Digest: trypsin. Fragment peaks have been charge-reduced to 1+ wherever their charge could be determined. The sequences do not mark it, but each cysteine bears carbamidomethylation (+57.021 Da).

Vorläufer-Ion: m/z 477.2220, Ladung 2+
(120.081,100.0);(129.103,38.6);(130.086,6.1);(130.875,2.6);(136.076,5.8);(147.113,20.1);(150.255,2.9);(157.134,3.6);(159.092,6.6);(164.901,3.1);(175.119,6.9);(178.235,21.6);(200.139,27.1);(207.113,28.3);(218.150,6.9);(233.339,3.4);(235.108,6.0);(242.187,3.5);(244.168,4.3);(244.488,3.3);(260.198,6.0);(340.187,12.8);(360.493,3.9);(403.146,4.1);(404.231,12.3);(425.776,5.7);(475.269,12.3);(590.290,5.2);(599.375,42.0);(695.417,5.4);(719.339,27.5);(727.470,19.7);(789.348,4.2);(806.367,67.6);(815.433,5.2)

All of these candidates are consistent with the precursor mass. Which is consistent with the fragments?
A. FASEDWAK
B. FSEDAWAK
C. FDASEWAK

Answer B: FSEDAWAK. The matched b and y ions number 4 for A, 8 for B and 4 for C.

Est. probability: 99%
Ions assigned: 120.081 is F immonium, 129.103 is y1-H2O, 130.086 is y1-NH3, 147.113 is y1, 159.092 is W immonium, 200.139 is y2-H2O, 207.113 is a2, 218.150 is y2, 235.108 is b2, 403.146 is SEDA internal, 404.231 is y3, 475.269 is y4, 590.290 is y5, 719.339 is y6, 789.348 is y7-NH3, 806.367 is y7